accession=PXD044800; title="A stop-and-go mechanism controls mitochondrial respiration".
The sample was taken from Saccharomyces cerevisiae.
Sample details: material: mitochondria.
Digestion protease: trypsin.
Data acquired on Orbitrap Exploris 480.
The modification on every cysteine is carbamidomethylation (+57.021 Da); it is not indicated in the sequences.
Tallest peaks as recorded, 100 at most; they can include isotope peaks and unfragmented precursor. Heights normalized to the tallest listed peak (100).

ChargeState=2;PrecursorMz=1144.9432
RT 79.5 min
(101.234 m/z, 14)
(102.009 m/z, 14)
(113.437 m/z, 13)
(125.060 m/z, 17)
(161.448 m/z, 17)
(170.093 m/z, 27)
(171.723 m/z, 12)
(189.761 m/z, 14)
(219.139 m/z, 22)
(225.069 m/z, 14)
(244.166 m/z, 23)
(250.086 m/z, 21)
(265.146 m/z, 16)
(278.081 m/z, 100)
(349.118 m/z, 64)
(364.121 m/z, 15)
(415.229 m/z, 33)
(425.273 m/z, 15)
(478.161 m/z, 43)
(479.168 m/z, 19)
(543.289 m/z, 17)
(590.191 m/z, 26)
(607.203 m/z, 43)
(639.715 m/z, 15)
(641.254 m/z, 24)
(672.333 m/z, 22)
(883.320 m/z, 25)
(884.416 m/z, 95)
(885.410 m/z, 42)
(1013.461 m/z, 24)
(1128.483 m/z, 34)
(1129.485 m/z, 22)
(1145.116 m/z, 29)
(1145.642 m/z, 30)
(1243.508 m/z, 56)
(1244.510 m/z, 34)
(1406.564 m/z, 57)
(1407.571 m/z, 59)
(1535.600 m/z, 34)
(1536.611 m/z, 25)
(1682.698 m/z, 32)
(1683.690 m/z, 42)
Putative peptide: NM(diox)AEEFEYDDEPDEQGNPK (fairly confident)
Share of listed intensity explained: 73%
Backbone bonds with an ion: 14 of 18
From protein: Cytochrome c1, heme protein, mitochondrial (CYT1, P07143)
Location: 127-145
Species: Saccharomyces cerevisiae
Neutral mass: 2287.872 Da
Order taken from the database: N1-M2, P12-D13, G16-N17, P18-K19
Fragment annotation:
  244.166 y(2)+
  250.086 a(2)+
  278.081 b(2)+
  349.118 b(3)+
  415.229 y(4)+
  478.161 b(4)+
  479.168 b(4)+ isotope
  543.289 y(5)+
  607.203 b(5)+
  641.254 internal PDEQGN
  672.333 y(6)+
  883.320 b(7)+
  884.416 y(8)+
  1013.461 y(9)+
  1128.483 y(10)+
  1129.485 y(10)+ isotope
  1243.508 y(11)+
  1244.510 y(11)+ isotope
  1406.564 y(12)+
  1407.571 y(12)+ isotope
  1535.600 y(13)+
  1536.611 y(13)+ isotope
  1682.698 y(14)+
  1683.690 y(14)+ isotope